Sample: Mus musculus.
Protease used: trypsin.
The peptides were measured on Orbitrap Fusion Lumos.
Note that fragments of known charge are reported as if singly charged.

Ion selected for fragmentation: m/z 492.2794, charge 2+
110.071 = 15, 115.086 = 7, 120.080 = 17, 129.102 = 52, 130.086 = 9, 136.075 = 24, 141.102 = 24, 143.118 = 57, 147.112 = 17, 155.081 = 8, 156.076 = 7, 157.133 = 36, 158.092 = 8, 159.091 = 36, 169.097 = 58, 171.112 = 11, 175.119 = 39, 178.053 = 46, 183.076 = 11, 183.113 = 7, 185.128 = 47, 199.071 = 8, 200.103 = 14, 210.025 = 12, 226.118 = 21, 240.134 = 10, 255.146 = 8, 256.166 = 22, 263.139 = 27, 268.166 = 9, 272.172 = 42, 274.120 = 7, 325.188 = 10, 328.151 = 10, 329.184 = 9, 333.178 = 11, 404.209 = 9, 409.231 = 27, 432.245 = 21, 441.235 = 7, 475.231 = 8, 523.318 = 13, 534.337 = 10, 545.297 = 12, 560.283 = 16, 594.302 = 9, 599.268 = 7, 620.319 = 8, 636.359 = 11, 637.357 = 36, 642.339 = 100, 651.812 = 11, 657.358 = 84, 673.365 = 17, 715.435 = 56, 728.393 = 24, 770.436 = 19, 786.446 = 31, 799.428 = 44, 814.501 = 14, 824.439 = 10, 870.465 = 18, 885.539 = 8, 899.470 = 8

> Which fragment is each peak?
147.112 y1+ +K
333.178 y3+ +GE
432.245 y4+ +V
657.358 y6+ +PQ
329.184 y6++
728.393 y7+ +A
799.428 y8+ +A
870.465 y9+ +A
185.128 b2+ +LA
256.166 b3+ +A
129.102 y1-H2O+
130.086 y1-NH3+
157.133 a2+
240.134 internal-AAP
325.188 internal-PQV

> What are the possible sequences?
LAAAPQVGEK, very high, 99%

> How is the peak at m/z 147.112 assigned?
The ion observed at m/z 147.112 is y1+. It represents the last residue (K), charge 1+.

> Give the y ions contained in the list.
y1, y3, y4, y6, y7, y8 and y9.

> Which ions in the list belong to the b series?
b2 and b3.

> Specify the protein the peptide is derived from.
Coilin (Coil, Q5SU73), residues 464 to 473.